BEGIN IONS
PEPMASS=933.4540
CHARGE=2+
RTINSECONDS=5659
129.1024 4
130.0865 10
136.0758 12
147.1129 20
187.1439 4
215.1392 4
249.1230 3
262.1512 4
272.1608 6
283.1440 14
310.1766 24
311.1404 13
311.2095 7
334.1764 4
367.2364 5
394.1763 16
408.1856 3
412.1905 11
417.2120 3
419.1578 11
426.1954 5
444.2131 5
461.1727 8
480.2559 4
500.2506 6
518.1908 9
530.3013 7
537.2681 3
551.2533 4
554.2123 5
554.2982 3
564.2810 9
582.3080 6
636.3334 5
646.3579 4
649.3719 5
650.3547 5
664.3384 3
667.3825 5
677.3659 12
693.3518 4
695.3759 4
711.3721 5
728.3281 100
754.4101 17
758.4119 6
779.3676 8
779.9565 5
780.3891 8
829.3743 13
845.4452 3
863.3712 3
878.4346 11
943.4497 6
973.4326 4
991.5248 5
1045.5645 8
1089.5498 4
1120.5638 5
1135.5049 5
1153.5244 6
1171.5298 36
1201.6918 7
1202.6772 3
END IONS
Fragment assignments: 147.1129 y1 | 310.1766 y2 | 461.1727 y3 | 518.1908 y4 | 728.3281 y6 | 829.3743 y7 | 973.4326 y9 | 1171.5298 y11 | 311.1404 b2 | 412.1905 b3 | 695.3759 b6 | 129.1024 y1-H2O | 130.0865 y1-NH3 | 1153.5244 y11-H2O | 394.1763 b3-H2O | 564.2810 b5-H2O | 677.3659 b6-H2O | 1120.5638 b11-H2O | 283.1440 a2 | 667.3825 a6 | 187.1439 internal-TL-CO | 215.1392 internal-TL | 249.1230 internal-FT | 272.1608 internal-TLG | 419.1578 internal-PLGC(+47.98) | 136.0758 imm(Y)
Top candidate: YFTLGLPTGSTPLGC(+47.98)YK
Estimated probability: 0.90
Other contenders: nothing close
Calculated mass: 1864.8917 Da
Bonds covered: 10 of 16

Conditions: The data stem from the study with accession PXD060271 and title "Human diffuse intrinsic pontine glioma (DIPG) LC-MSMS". organism=Homo sapiens. Whole cell lysates pulled down with anti-Flag affinity gel; eluates run on SDS-PAGE, Coomassie-stained, all bands excised and in-gel digested; LC-MS/MS on Q Exactive HF; proteins searched against human UniProt at 1% FDR. Proteins were digested with trypsin. MS instrument: Q Exactive HF | fragmentation: HCD.